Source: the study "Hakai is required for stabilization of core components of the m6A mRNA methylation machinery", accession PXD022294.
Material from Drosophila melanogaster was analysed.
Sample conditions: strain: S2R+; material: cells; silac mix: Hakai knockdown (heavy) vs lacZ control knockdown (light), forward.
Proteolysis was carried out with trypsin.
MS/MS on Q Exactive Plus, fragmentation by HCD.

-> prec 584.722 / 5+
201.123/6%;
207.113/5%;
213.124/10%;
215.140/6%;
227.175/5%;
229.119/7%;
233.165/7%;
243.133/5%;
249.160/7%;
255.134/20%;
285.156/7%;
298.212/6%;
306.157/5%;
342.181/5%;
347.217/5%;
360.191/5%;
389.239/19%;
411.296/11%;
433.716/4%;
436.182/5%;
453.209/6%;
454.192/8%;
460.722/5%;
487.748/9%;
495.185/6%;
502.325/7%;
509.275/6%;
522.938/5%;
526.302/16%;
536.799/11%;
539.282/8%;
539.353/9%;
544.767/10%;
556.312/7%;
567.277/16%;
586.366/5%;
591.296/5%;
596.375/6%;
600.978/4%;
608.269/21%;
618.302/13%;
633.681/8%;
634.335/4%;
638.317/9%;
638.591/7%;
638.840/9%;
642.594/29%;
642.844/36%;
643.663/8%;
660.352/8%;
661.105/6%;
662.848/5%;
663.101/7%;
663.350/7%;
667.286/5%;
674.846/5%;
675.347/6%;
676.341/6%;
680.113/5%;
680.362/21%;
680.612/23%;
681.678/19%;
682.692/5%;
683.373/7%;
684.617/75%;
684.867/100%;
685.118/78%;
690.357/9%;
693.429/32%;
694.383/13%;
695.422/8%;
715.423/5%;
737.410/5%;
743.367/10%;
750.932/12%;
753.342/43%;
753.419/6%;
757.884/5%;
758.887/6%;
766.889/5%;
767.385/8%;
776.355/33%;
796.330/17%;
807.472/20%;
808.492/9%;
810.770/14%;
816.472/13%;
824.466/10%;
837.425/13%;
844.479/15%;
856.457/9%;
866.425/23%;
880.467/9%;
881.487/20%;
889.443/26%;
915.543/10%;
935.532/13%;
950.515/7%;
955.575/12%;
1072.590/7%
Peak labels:
298.212 → y(2) +LR(+10)
411.296 → y(3) +L
539.353 → y(4) +Q
596.375 → y(5) +G
693.429 → y(6) +P
347.217 → y(6)++
807.472 → y(7) +N
935.532 → y(8) +Q
1072.590 → y(9) +H
536.799 → y(9)++
694.383 → y(12)++ +TTI
750.932 → y(13)++ +I
824.466 → y(14)++ +F
881.487 → y(15)++ +N
633.681 → y(16)+++ +H
753.419 → y(19)+++ +LVF
810.770 → y(21)+++ +GD
856.457 → y(22)+++ +H
ID: ALPAHGDLVFHNFITTIHQNPGQLLR(+10)
Probability correct: 99%
Other candidates: -
Molecular formula: C127[13C]6H205N35[15N]4O35 | Monoisotopic mass: 2918.5543 Da | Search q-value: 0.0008